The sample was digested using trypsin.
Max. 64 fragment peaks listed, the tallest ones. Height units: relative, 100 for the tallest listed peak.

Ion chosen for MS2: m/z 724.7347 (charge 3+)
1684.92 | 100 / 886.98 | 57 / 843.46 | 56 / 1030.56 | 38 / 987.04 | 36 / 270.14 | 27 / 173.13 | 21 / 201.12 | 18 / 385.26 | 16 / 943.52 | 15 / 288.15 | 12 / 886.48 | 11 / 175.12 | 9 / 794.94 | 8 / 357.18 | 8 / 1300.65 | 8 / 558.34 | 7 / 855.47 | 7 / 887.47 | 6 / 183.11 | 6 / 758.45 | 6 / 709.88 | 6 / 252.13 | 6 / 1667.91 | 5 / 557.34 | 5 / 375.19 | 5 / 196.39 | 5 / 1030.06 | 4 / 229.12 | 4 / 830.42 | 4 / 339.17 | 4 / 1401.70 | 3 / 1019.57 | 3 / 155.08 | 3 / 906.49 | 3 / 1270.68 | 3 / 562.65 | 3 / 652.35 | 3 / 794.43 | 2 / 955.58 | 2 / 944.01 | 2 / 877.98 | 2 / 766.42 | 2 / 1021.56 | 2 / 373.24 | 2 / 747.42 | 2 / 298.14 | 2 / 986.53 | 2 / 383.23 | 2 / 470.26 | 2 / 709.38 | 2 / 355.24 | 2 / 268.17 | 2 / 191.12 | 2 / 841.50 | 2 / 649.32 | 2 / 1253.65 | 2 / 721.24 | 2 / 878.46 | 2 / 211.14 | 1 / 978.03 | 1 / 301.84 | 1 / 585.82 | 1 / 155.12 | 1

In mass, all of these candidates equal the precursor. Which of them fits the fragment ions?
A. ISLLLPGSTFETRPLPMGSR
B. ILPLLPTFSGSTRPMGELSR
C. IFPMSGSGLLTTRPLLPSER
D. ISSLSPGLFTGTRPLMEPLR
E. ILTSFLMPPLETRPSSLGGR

Best fit: D

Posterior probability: 99%
Peak identities:
- 173.13: a2
- 175.12: y1
- 183.11: b2-H2O
- 201.12: b2
- 211.14: internal PL
- 268.17: internal PGL
- 270.14: b3-H2O
- 288.15: b3
- 375.19: internal SSLS
- 383.23: b4-H2O
- 385.26: y3
- 470.26: b5-H2O
- 709.38: y12++
- 794.43: y14++
- 855.47: y7
- 877.98: y16-NH3++
- 886.48: y16++
- 978.03: y18-NH3++
- 986.53: y18++
- 1021.56: y19-NH3++
- 1030.06: y19++
- 1253.65: y11-NH3
- 1270.68: y11
- 1667.91: y15-NH3
- 1684.92: y15